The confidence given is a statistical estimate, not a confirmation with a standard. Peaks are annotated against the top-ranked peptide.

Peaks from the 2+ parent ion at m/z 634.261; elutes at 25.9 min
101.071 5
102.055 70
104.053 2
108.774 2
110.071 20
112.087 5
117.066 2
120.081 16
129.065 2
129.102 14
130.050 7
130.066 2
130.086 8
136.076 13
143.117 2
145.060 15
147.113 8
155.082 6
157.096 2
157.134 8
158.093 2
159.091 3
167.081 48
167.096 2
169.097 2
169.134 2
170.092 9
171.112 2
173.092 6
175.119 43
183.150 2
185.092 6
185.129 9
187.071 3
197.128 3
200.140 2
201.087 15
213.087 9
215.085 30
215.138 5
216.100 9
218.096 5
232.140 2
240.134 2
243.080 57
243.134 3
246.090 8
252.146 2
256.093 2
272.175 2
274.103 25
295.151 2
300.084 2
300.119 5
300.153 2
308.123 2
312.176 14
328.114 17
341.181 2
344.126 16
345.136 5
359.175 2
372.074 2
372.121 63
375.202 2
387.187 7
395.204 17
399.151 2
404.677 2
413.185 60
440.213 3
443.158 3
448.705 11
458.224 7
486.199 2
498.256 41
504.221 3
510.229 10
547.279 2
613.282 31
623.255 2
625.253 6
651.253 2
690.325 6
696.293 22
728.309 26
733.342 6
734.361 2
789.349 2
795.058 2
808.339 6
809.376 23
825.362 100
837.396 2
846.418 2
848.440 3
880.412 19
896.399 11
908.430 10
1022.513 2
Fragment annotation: y1 +R (175.119), y2 +H (312.176), y3 +W (498.256), y4 +D (613.282), y5 +D (728.309), y6 +P (825.362), y6^2 (413.185), y7 +A (896.399), y7^2 (448.705), b2 +(pyro)-QM (243.080), b3 +E (372.121), b4 +A (443.158), y1-NH3 (158.093), y2-NH3 (295.151), y6-NH3 (808.339), y8-H2O^2 (504.221), a2 (215.085), a3 (344.126), parent-H2O^2 (625.253), int(AP) (169.097), int(EA-CO) (173.092), int(PD-CO) (185.092), int(EA) (201.087), int(PD) (213.087), int(PDD) (328.114), int(APDD) (399.151), int(PDDWH) (651.253), imm(Q) (101.071), imm(E) (102.055), imm(M) (104.053), imm(H) (110.071), imm(R-NH3) (112.087), imm(W) (159.091)
Likeliest peptide: (pyro)-QMEAPDDWHR
Certainty: 0.99
Runners-up: n/a
PTMs: cyclisation to pyroglutamate on the N-terminus; Formula: C54H74N16O18S; Calculated monoisotopic mass: 1266.5088 Da; Explained intensity: 62%; Bond coverage: 8 of 9

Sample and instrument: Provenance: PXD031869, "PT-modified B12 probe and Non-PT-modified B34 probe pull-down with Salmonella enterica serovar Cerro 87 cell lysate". The sample material stems from Salmonella enterica subsp. enterica serovar Cerro. Conditions of this sample: strain: Cerro 87; material: cell lysate pull-down; medium: LB; treatment: PT-modified DNA probe B12 pull-down. Cleavage enzyme: trypsin. Instrument for these spectra: Q Exactive.